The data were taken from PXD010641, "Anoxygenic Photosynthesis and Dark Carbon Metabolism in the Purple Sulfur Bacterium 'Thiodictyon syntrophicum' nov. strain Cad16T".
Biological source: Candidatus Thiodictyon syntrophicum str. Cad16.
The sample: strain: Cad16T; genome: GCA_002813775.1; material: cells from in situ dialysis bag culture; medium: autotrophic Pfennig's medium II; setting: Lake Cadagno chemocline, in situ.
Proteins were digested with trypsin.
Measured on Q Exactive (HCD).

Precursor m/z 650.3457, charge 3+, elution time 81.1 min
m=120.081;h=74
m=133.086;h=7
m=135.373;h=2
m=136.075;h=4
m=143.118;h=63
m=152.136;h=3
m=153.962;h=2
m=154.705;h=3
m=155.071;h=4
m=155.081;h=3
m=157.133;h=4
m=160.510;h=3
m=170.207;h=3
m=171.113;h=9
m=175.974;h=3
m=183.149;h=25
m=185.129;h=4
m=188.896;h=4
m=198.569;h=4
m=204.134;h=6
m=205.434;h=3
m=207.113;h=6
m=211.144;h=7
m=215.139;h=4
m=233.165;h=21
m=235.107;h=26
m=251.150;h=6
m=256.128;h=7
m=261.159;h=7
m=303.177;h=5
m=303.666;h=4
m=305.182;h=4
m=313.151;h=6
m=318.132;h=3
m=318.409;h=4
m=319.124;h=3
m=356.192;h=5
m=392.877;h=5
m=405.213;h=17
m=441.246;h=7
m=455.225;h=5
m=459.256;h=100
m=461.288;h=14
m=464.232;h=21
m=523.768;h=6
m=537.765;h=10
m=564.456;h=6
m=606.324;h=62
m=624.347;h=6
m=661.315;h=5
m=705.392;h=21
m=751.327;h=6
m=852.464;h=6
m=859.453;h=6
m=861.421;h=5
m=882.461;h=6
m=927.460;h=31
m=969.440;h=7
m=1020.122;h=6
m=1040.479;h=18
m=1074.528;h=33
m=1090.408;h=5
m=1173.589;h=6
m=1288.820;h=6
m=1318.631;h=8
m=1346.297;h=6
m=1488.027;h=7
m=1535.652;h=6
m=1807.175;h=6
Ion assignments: 459.256 is y5, 120.081 is imm F, 143.118 is a2, 606.324 is y6, 183.149 is internal IP-CO, 705.392 is y7, 461.288 is internal PIIH, 171.113 is b2, 1318.631 is y12, 441.246 is b8^2, 211.144 is internal IP, 256.128 is internal PGT, 852.464 is y8, 313.151 is internal PGTG, 624.347 is internal PIIHY, 204.134 is y2, 251.150 is internal IH, 303.666 is y6^2, 305.182 is y3, 136.075 is imm Y, 155.081 is internal PG
Possible peptides: {"GIPIIHYSTDFVFPGTGK": "99%"}
PTMs: none | Chemical formula: C93H137N21O25 | Precursor error: +3.0 ppm | Explained intensity: 55% | Cleavages seen: 9 of 17 | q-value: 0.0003 | From protein: dTDP-4-dehydrorhamnose reductase (THSYN_05895, A0A2K8U4P8) | Location: 113-130 | Taxon: Candidatus Thiodictyon | Observed mass: 1948.015 Da